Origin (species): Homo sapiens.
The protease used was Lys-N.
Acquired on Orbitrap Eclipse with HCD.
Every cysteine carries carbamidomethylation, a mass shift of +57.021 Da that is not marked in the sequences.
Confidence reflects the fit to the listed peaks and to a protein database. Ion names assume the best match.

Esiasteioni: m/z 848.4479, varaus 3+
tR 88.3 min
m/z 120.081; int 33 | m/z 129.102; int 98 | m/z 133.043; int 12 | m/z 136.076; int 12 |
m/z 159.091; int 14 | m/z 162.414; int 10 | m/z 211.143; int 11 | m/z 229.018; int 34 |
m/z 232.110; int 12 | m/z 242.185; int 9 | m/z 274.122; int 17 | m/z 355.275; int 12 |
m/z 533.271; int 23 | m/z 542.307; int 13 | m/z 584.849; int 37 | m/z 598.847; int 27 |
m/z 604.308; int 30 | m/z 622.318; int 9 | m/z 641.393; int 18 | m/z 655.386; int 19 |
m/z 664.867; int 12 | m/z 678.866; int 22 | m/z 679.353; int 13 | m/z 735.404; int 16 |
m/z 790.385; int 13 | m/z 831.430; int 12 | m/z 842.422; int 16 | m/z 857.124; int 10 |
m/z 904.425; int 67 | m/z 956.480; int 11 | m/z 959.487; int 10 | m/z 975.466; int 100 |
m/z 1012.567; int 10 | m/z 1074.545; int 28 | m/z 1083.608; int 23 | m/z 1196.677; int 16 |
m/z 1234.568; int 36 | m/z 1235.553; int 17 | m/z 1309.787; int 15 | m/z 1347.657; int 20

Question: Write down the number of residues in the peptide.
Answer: Length: 25 residues.

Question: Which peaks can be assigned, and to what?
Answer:
  533.271 y(6)
  604.308 y(7)
  790.385 y(8)
  904.425 y(10)
  975.466 y(11)
  1074.545 y(12)
  1234.568 y(13)
  1347.657 y(14)
  242.185 b(2)
  355.275 b(3)
  1012.567 b(9)
  1083.608 b(10)
  542.307 b(10)²⁺
  1196.677 b(11)
  598.847 b(11)²⁺
  1309.787 b(12)
  655.386 b(12)²⁺
  735.404 b(13)²⁺
  274.122 LC internal
  133.043 immonium C(cam)
  159.091 immonium W

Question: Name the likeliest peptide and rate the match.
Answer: KLLGEEKVDAILCVAGGWAGGNAKS
Posterior probability: 99%
Also possible: none in contention